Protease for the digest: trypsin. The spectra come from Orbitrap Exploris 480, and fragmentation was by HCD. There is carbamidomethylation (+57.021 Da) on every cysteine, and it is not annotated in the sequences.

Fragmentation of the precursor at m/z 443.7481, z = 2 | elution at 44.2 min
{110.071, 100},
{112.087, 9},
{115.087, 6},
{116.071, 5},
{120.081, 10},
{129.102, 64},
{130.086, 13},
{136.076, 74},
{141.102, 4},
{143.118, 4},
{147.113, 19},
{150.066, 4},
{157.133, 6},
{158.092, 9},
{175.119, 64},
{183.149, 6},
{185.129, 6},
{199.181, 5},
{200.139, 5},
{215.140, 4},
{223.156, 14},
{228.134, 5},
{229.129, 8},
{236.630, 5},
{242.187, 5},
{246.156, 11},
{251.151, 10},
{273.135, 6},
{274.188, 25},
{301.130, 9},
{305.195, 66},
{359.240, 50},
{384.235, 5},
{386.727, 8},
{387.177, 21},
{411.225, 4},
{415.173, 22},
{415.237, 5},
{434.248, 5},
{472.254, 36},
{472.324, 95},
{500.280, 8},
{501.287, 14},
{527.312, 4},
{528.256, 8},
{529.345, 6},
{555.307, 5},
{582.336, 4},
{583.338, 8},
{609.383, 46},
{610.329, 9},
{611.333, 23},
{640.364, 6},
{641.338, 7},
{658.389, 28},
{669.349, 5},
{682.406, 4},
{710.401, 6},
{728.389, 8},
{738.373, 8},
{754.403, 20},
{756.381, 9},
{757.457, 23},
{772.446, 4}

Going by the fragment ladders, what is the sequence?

Precursor record: m/z 443.7481 | charge 2+ | neutral mass 885.482 Da.

y ions read from the C-terminal end; the starting point is water plus a proton (19.018):
y1 175.119: +156.101 = R
y2 246.156: +71.037 = A
y3 359.240: +113.084 = L/I
y4 472.324: +113.084 = L/I
y5 609.383: +137.059 = H
y6 772.446: +163.063 = Y
Interval from the last y ion to the full peptide (MH+): 114.04 = perhaps N, or G + G

b fragments, read from the N-terminus, starting with one proton (1.007):
b 415.173: +414.166 = a gap of unknown composition
b 528.256: +113.083 = L/I
b 641.338: +113.082 = L/I
Gap from the last b ion to MH+ - H2O: 227.14 = maybe A + R, or L/I + N, or Q + V; order not shown

From these steps alone: <gap 114.04>YHLLAR. Any L could be I.

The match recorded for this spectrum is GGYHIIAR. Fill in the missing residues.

114.04 Da is GG, whose residues add up to 114.043.
The peptide's calculated mass is 885.482 Da.

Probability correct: 99%
Marked peaks:
175.12  y1+
246.16  y2+
359.24  y3+
472.32  y4+
609.38  y5+
305.20  y5++
772.45  y6+
386.73  y6++
415.24  y7++
415.17  b4+
528.26  b5+
641.34  b6+
158.09  y1-NH3+
229.13  y2-NH3+
387.18  a4+
157.13  internal IA-CO
185.13  internal IA
223.16  internal HI-CO
251.15  internal HI
273.14  internal YH-CO
301.13  internal YH
110.07  Imm-H
112.09  Imm-R-NH3
136.08  Imm-Y